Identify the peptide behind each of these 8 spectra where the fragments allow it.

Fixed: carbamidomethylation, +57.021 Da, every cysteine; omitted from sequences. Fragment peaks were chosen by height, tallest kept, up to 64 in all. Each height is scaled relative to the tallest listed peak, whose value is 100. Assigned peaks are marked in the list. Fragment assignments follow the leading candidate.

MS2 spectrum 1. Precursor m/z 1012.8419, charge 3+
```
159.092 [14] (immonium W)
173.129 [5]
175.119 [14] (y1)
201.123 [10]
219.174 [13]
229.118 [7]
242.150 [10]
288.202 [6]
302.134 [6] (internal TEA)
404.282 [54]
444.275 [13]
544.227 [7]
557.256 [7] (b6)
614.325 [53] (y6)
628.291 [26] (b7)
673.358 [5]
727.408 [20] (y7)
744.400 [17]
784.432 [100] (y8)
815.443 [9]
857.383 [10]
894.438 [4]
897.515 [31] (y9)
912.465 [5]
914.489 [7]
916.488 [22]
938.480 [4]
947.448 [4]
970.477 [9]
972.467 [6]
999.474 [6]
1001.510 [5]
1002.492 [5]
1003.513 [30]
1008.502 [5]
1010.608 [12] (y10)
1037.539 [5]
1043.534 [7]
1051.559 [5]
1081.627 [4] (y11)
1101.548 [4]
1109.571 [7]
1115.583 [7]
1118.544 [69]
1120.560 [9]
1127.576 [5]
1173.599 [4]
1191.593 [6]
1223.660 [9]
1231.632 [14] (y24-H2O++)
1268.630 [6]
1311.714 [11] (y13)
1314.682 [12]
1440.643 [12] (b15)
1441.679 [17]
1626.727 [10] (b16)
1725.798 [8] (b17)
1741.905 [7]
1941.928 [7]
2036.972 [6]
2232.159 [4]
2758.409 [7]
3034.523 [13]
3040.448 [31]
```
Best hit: EAGVEAAPETVEADAWVTEALLGLPAAAER 0.90
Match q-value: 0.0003
From protein: KN motif and ankyrin repeat domain-containing protein 3 (KANK3, Q6NY19)

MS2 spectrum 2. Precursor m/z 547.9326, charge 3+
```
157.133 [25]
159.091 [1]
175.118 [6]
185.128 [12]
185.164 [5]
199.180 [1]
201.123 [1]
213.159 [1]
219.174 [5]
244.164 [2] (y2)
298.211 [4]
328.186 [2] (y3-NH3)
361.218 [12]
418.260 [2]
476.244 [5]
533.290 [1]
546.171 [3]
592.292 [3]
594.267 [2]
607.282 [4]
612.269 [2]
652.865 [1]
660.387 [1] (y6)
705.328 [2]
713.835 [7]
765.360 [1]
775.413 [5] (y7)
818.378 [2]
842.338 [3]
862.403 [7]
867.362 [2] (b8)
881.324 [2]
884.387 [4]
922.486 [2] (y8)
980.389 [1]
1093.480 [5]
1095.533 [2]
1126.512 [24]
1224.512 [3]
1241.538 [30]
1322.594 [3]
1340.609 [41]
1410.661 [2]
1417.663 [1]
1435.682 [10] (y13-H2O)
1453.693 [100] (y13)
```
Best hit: GMYDGPVFDLTTTPK 0.90
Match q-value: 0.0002
From protein: Dihydropyrimidinase-related protein 3 (DPYSL3, Q14195)

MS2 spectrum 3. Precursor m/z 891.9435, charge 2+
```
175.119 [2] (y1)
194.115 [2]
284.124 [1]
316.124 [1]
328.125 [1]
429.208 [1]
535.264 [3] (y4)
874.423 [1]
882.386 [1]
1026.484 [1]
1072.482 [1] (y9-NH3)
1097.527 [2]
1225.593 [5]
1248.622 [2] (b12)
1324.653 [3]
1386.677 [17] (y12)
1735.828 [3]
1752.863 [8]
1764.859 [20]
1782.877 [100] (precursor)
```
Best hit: LPADSPIPERGDLSCR 0.60

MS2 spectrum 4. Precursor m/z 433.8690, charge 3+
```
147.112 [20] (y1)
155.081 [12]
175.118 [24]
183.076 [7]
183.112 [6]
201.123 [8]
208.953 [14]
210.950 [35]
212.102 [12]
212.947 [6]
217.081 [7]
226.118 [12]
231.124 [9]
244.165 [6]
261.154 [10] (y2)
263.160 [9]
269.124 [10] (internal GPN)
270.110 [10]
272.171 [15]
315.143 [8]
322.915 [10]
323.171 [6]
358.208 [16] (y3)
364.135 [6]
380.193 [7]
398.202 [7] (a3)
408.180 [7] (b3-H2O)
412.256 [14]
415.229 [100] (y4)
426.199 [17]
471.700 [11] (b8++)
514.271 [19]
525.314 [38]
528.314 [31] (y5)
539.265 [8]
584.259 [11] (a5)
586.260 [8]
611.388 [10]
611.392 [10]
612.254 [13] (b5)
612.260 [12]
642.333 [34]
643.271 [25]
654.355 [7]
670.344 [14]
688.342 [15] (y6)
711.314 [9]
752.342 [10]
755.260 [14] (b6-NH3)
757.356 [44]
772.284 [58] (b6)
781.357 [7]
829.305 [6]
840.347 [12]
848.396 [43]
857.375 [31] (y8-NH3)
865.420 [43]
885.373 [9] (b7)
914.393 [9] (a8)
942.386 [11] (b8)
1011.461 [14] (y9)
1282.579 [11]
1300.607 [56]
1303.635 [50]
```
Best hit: CKHGECIGPNK 0.99
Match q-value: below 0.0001
From protein: Nephronectin (NPNT, Q6UXI9)

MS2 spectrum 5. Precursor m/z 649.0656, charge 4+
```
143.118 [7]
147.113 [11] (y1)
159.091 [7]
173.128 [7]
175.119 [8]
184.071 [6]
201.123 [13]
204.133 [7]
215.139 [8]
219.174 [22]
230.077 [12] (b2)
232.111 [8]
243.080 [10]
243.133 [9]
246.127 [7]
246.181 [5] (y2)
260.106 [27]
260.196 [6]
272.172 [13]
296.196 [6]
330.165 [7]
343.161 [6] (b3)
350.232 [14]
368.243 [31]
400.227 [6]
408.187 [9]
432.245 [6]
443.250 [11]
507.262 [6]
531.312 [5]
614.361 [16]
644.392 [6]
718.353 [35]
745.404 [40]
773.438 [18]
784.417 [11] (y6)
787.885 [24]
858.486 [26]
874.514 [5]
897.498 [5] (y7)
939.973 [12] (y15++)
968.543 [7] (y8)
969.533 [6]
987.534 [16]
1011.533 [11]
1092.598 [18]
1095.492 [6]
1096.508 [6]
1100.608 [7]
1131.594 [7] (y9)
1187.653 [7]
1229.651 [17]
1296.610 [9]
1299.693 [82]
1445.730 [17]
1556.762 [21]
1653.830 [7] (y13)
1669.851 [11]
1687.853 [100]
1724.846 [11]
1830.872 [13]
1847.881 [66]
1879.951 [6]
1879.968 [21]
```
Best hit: NDLNEEPQHFTHYAIYDFIVK 0.90
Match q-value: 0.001
From protein: Netrin-4 (NTN4, Q9HB63)

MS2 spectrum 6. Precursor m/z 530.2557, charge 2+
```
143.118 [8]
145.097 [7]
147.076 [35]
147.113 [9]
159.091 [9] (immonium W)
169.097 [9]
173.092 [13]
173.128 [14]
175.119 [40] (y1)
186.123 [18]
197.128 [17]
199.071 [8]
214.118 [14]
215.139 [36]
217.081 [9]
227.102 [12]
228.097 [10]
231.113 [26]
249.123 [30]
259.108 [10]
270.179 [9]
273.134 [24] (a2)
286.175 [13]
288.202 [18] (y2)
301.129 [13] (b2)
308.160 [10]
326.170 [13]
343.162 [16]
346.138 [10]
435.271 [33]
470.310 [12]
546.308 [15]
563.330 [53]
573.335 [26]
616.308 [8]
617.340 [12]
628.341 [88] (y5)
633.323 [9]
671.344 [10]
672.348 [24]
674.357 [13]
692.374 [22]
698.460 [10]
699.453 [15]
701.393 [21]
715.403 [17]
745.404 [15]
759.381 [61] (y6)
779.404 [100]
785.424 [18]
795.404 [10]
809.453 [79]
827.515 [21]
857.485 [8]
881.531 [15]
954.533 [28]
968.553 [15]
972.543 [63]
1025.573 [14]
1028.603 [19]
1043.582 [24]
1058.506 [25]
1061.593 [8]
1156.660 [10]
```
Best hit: NWMPENIR 0.95
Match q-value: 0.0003
From protein: Neuropilin-1 (NRP1, O14786)

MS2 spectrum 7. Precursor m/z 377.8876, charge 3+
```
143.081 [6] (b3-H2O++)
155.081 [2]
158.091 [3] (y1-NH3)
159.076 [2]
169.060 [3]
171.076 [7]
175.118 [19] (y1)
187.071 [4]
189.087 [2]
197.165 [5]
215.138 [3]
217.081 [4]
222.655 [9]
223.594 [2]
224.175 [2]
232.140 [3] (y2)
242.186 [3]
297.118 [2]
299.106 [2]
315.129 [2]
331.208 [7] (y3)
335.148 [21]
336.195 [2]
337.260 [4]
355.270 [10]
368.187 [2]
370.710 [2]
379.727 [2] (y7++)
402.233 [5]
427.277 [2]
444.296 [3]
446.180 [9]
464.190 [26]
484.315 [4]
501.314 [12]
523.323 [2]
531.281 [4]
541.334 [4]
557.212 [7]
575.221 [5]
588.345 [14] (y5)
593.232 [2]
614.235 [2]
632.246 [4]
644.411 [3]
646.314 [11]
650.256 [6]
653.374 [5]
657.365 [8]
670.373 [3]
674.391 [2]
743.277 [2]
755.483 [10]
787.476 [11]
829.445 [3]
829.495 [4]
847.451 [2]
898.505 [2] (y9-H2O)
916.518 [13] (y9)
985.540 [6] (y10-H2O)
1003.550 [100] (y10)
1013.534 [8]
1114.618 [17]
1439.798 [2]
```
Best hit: KSSALGKEVGR 0.98
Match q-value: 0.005
From protein: Uncharacterized protein IDI2-AS1 (IDI2-AS1, Q9NZ38)

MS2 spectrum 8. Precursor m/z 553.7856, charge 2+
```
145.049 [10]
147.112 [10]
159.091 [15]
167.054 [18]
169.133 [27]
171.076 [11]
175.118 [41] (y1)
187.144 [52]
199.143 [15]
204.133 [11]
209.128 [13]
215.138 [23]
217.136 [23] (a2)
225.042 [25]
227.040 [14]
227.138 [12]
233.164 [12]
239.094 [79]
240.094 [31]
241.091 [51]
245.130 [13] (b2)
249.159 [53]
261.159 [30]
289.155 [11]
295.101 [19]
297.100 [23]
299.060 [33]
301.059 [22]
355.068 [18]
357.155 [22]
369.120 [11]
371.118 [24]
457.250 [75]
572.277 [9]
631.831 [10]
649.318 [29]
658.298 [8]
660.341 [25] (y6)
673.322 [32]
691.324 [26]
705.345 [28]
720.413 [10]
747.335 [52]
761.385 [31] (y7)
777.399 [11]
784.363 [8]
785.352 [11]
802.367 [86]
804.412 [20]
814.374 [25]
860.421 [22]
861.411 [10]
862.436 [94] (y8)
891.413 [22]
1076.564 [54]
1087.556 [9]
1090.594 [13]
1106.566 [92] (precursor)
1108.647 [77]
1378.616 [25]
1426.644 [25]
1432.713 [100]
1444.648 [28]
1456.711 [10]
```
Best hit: LMTTGNNTVR 0.75

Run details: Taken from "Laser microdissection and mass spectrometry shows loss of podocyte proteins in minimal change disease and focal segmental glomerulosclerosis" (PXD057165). The biological source of the sample is Homo sapiens. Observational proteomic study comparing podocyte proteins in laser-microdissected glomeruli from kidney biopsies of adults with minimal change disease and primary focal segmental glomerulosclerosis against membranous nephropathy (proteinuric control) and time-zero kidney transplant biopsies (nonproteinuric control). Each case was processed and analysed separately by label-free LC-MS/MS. Digestion of the proteins employed trypsin. MS used: Q Exactive.